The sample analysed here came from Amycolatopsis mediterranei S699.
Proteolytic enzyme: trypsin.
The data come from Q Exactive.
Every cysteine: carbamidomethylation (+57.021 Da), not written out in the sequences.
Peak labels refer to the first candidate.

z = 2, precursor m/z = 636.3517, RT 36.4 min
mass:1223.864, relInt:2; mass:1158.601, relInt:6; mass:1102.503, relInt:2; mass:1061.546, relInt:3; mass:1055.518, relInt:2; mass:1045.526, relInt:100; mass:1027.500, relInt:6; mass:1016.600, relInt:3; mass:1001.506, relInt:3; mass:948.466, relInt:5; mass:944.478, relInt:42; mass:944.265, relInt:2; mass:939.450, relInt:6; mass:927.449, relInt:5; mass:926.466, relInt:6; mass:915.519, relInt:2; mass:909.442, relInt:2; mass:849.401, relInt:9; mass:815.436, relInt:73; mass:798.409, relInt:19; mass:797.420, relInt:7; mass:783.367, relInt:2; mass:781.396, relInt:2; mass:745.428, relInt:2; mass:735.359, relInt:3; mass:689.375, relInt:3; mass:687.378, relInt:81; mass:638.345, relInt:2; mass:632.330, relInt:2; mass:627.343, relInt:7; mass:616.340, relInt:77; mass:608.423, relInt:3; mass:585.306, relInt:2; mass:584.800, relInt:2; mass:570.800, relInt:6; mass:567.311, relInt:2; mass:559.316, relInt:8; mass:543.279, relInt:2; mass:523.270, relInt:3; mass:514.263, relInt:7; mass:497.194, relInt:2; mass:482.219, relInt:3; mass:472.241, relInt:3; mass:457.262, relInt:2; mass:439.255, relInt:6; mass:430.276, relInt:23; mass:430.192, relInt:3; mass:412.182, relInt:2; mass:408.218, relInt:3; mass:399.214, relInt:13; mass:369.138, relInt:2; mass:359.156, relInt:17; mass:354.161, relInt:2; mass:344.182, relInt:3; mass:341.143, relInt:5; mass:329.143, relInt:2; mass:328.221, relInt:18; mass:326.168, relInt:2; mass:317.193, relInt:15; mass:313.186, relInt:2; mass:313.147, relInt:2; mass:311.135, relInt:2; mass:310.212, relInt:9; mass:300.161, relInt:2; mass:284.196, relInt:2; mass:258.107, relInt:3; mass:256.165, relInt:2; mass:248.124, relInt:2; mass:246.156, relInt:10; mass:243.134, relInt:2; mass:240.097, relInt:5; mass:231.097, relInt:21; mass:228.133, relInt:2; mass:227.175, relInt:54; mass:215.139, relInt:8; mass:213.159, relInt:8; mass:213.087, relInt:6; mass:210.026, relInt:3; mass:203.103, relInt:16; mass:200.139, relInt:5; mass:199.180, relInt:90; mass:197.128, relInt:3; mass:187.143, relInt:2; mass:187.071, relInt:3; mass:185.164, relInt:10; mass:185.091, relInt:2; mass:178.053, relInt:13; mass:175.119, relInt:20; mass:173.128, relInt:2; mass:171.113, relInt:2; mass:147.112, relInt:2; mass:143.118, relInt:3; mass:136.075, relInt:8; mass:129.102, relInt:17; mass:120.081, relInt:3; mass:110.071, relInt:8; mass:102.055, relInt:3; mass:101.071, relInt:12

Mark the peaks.
175.119 is y1, 246.156 is y2, 317.193 is y3, 430.276 is y4, 559.316 is y5, 616.340 is y6, 687.378 is y7, 815.436 is y8, 408.218 is y8²⁺, 944.478 is y9, 1045.526 is y10, 523.270 is y10²⁺, 1158.601 is y11, 227.175 is b2, 328.221 is b3, 457.262 is b4, 797.420 is y8-H2O, 798.409 is y8-NH3, 399.214 is y8-H2O²⁺, 926.466 is y9-H2O, 927.449 is y9-NH3, 514.263 is y10-H2O²⁺, 570.800 is y11-H2O²⁺, 310.212 is b3-H2O, 439.255 is b4-H2O, 567.311 is b5-H2O, 638.345 is b6-H2O, 199.180 is a2, 627.343 is p-H2O²⁺, 187.071 is GE internal, 187.143 is LT-CO internal, 197.128 is LT-H2O internal, 203.103 is TE-CO internal, 213.087 is TE-H2O internal, 215.139 is LT internal, 231.097 is TE internal, 240.097 is EQ-H2O internal, 243.134 is EL internal, 256.165 is LAA internal, 258.107 is EQ internal, 311.135 is EQA-H2O internal, 326.168 is LTE-H2O internal, 329.143 is EQA internal, 341.143 is TEQ-H2O internal, 344.182 is LTE internal, 359.156 is TEQ internal, 430.192 is TEQA internal, 472.241 is LTEQ internal, 101.071 is immonium Q, 102.055 is immonium E

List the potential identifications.
LLTEQAGELAAR
Match confidence: secure
Other candidates: n/a

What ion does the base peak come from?
The ion at m/z 1045.526 is y10, corresponding to the last 10 residues (TEQAGELAAR), charge 1+.

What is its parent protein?
Homoserine dehydrogenase (RAM_40040, A0A9R0P565), residues 31 to 42.

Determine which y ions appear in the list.
y1, y2, y3, y4, y5, y6, y7, y8, y9, y10 and y11.